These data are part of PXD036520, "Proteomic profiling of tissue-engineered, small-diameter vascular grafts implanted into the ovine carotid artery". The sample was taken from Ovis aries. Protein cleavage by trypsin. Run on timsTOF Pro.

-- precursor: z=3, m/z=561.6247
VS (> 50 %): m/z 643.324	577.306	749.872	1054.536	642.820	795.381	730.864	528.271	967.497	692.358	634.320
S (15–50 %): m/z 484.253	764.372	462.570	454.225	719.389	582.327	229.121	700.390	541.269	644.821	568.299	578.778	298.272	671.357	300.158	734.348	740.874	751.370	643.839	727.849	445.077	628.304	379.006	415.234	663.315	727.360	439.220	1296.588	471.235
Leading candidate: ALDVMVSTFHKYSGK
Confidence: 99%
Could also be: none close
Calculated monoisotopic mass: 1681.8498 Da; Explained intensity: 54%; Protein: Protein S100 (JEQ12_000901, A0A6P3DZN7); Position in protein: 8-22; Organism: Ovis aries; Residues the ladder does not order: A1-L2, T8-F9, Y12-K15
Fragment assignments: y4 = 454.225 | y5 = 582.327 | y6 = 719.389 | y8 = 967.497 | y8^2 = 484.253 | y9 = 1054.536 | y10^2 = 577.306 | y11^2 = 642.820 | y12^2 = 692.358 | y13^2 = 749.872 | b3 = 300.158 | y10-18^2 = 568.299 | y11-17^2 = 634.320 | y13-18^2 = 740.874 | int. LD = 229.121 | y11^2 iso1 = 643.324